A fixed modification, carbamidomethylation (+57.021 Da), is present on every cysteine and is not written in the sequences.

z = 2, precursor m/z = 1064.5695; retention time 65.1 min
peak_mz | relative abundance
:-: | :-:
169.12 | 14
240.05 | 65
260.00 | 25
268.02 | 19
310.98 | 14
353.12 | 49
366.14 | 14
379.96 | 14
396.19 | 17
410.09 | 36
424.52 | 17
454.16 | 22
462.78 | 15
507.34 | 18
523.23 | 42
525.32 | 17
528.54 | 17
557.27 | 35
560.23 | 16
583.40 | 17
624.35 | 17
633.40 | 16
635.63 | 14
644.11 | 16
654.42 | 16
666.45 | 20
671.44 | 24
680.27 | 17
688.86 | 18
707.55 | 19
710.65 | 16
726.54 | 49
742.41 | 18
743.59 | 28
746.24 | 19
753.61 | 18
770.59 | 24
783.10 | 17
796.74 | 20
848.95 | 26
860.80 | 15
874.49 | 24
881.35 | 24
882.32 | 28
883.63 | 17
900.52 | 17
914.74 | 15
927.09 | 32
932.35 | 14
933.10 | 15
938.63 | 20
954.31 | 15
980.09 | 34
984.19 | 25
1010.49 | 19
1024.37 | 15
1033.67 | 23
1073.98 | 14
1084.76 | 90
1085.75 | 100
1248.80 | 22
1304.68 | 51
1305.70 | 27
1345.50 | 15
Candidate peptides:
1) AVPAALTEAGYPSASANPTVIK [very strong]
PTMs: none | Elemental formula: C95H154N24O31 | Precursor error: +1.5 ppm | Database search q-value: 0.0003 | Organism: Methylorubrum extorquens | Observed mass: 2127.124 Da
Labelled peaks: 240.05 a3 | 260.00 y2 | 268.02 b3 | 310.98 a4 | 410.09 b5 | 523.23 b6 | 557.27 y5 | 624.35 b7 | 671.44 y6 | 742.41 y7 | 881.35 b10 | 882.32 y9-18 | 900.52 y9 | 1084.76 y11 | 1304.68 y13 | 1305.70 y13+i

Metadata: The sample was prepared from Methylorubrum extorquens PA1. Sample details: strain: PA1; material: bacterial cells. For digestion, trypsin was used. Instrument: Orbitrap Fusion (fragmentation by HCD). The fragment scans are low resolution (about ±0.5 m/z).